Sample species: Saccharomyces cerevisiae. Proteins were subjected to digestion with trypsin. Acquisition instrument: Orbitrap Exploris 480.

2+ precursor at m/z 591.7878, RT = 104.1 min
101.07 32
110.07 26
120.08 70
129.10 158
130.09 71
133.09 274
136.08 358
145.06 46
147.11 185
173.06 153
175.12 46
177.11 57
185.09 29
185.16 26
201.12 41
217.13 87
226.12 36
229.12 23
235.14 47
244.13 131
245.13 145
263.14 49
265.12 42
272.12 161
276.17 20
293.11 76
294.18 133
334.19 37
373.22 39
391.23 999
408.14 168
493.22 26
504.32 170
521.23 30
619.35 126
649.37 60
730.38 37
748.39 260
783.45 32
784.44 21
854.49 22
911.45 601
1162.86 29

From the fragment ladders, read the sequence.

The precursor's neutral mass is 1181.561 Da, given m/z 591.7878 and charge 2+.

The y-ion series, read from the C-terminus, with a start of 19.018 (water plus a proton):
y1 147.11: +128.09 = K
y2 294.18: +147.07 = F
y3 391.23: +97.05 = P
y4 504.32: +113.09 = L/I
y5 619.35: +115.03 = tentatively D
y6 748.39: +129.04 = E
y7 911.45: +163.06 = Y
Interval from the last y ion to the full peptide (MH+): 271.12 = a mass that would fit D + R

b series, N-terminal residue first, counted from a proton (1.007):
b2 173.06: +172.05 = a mass that would fit D + G
b3 272.12: +99.06 = V

Reading, N- to C-terminus: [172.05 Da]VYE[115.03 Da]LPFK (unresolved stretches are given as masses). Any L could be I.

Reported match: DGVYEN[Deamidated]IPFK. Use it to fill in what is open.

Gap 172.05 -> DG (172.048)
Gap 115.03 -> N[Deamidated] (115.027)
The whole peptide comes to 1181.560 Da, against 1181.561 measured.

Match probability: 0.99
Assignments: 391.23 y3; 911.45 y7; 136.08 imm Y; 748.39 y6; 147.11 y1; 504.32 y4; 408.14 YEN[Deamidated] internal; 272.12 b3; 129.10 y1-H2O; 173.06 b2; 245.13 PF internal; 294.18 y2; 244.13 a3; 619.35 y5; 217.13 PF-CO internal; 293.11 YE internal; 130.09 y1-NH3; 120.08 imm F; 263.14 VY internal; 235.14 VY-CO internal; 145.06 a2; 265.12 YE-CO internal; 201.12 N[Deamidated]I-CO internal; 373.22 y3-H2O; 730.38 y6-H2O; 229.12 N[Deamidated]I internal